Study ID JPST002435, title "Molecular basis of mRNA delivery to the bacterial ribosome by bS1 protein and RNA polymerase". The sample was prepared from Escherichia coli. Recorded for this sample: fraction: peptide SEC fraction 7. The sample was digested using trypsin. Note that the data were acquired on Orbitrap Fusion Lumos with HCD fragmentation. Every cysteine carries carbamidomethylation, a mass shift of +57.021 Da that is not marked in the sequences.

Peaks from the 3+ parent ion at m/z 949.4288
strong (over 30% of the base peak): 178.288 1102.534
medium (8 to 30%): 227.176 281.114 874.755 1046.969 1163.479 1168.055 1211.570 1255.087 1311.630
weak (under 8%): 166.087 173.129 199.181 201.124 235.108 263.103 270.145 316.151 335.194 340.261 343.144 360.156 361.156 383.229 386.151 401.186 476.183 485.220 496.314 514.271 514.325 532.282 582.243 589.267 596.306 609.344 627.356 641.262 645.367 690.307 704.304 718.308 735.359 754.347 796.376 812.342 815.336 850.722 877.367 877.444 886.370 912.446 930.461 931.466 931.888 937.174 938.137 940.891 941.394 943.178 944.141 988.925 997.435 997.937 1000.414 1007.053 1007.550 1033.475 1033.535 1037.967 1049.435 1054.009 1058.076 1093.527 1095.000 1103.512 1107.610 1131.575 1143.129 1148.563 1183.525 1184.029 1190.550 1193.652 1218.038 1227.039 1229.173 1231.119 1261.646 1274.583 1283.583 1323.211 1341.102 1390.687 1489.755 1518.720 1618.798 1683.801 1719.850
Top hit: YAEAQHDAYNPFDTEQLVICSLDF (0.99)
PTMs: only the fixed ones
Mass error: +3.7 ppm
Matched intensity: 28%
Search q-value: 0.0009
Organism: Escherichia coli
Termini: one end was not made by the enzyme
Marked peaks:
y1	166.087
b2	235.108
y2-18	263.103
y2	281.114
int SLD	316.151
int ICS-18	343.144
int PFD	360.156
int ICS	361.156
int CSLD	476.183
b10^2	582.243
y5	641.262
b12^2	704.304
int PFDTEQ	718.308
y6	754.347
b14^2	812.342
b7	815.336
b8	886.370
b16-18^2	931.888
b16^2	940.891
b16^2 iso1	941.394
b17-17^2	988.925
b17^2	997.435
b17^2 iso1	997.937
b18-18^2	1037.967
b18^2	1046.969
b9	1049.435
b19-17^2	1095.000
b19^2	1103.512
b10	1163.479
b20^2	1183.525
b20^2 iso1	1184.029
b21-18^2	1218.038
b21^2	1227.039
b22-18^2	1274.583
b22^2	1283.583
b23^2	1341.102
y14	1683.801